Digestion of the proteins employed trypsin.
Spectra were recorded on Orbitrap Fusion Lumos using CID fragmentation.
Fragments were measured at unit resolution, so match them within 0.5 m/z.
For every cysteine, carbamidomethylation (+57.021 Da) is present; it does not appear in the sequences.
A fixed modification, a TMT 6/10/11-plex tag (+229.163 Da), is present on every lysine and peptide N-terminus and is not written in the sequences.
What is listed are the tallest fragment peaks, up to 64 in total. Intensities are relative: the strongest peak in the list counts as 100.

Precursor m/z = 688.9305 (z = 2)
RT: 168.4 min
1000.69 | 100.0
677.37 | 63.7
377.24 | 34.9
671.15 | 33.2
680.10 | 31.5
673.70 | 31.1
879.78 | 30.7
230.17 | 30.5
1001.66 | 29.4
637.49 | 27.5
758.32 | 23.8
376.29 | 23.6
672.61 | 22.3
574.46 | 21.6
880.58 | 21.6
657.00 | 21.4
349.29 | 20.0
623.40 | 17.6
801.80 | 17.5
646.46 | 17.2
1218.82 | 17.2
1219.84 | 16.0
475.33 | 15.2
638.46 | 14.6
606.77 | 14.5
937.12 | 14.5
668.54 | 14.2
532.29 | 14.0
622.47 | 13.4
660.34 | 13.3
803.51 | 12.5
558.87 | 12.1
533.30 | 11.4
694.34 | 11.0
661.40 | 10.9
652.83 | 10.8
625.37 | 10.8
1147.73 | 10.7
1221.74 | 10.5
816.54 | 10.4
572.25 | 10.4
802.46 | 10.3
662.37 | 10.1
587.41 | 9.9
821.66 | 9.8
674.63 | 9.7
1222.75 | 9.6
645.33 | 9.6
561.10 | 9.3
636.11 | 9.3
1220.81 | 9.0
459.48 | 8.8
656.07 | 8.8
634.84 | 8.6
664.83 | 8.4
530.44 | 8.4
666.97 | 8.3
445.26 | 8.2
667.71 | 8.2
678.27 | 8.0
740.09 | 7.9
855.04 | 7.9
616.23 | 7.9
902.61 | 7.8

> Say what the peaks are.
{"376.29": "y1", "475.33": "y2", "574.46": "y3", "816.54": "y5", "1000.69": "y7", "377.24": "b1", "803.51": "b5", "902.61": "b6", "349.29": "a1", "646.46": "a4", "680.10": "precursor-H2O²⁺"}

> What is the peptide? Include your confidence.
FPSIEVVK (99%)

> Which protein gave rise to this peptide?
TRAF-interacting protein with FHA domain-containing protein A (Tifa, Q793I8), residues 41 to 48.

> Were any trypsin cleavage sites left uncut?
Missed sites: 0.

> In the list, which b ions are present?
b1, b5 and b6.

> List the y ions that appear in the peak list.
y1, y2, y3, y5 and y7.